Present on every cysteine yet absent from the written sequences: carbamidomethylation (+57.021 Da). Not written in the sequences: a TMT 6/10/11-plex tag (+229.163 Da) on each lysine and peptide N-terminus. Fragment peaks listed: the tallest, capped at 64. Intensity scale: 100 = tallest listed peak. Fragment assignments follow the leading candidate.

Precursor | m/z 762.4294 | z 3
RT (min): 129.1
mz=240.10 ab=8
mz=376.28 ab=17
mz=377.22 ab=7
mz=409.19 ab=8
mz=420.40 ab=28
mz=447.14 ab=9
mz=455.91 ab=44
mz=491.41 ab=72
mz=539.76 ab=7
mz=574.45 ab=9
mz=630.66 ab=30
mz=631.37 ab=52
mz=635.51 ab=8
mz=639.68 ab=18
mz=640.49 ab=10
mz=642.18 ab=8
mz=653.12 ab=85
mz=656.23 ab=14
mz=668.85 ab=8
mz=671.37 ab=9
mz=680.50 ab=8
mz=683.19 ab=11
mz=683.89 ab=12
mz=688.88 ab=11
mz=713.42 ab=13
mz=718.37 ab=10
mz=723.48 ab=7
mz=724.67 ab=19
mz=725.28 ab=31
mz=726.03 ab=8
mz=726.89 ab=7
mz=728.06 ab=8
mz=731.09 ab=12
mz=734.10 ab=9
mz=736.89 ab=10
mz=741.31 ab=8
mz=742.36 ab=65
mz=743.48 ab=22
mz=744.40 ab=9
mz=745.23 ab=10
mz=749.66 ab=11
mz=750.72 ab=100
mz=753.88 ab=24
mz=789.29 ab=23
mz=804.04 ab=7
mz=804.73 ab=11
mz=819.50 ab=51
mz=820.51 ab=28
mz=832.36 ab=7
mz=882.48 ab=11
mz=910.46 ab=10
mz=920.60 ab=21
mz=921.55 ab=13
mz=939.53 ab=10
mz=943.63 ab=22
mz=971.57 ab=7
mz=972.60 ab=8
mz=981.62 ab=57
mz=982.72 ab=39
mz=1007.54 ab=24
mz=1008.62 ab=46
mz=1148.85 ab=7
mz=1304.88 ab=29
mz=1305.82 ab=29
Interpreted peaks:
m/z 409.19: y3
m/z 420.40: b7^2
m/z 455.91: b8^2
m/z 491.41: b9^2
m/z 539.76: b10^2
m/z 574.45: b11-H2O^2
m/z 635.51: y5
m/z 653.12: y12^2
m/z 671.37: b5
m/z 688.88: y13^2
m/z 725.28: b14-H2O^2
m/z 734.10: b14^2
m/z 742.36: b6
m/z 743.48: b6+i
m/z 819.50: y7
m/z 820.51: y7+i
m/z 882.48: b17^2 or a8
m/z 910.46: b8
m/z 920.60: y8
m/z 921.55: y8+i
m/z 939.53: b18^2
m/z 981.62: b9
m/z 1007.54: y9
m/z 1304.88: y12
m/z 1305.82: y12+i
Ranking:
#1 TATPAAPAAPSISTPSLLSFR (prob. 99%)
Mods: only the fixed ones; Monoisotopic mass: 2284.2630 Da; Precursor error: +1.5 ppm; Explained intensity: 52%; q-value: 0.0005; Protein: Calponin-homology (CH) domain-containing protein (PAPYR_3192, A0ABQ8UUY8); Protein positions: 229-249; Protein's organism: Paratrimastix pyriformis; Precursor neutral mass: 2284.266 Da

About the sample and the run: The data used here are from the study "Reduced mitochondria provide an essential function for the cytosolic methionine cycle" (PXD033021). This one is from Paratrimastix pyriformis. Differential centrifugation fractions (9 pellets plus cytosol); SP3 trypsin digestion; TMT10plex labelling; pooled and high-pH reversed-phase fractionated into 8 fractions; nanoLC on 50 cm EASY-Spray column, Orbitrap Fusion SPS-MS3. Conditions of this sample: material: cells; tmt channels: differential centrifugation subcellular fractions (LOPIT). Cleaved with trypsin. Peptides were fragmented with CID and the spectra were recorded on Orbitrap Fusion. Fragment m/z values are accurate only to about 0.5.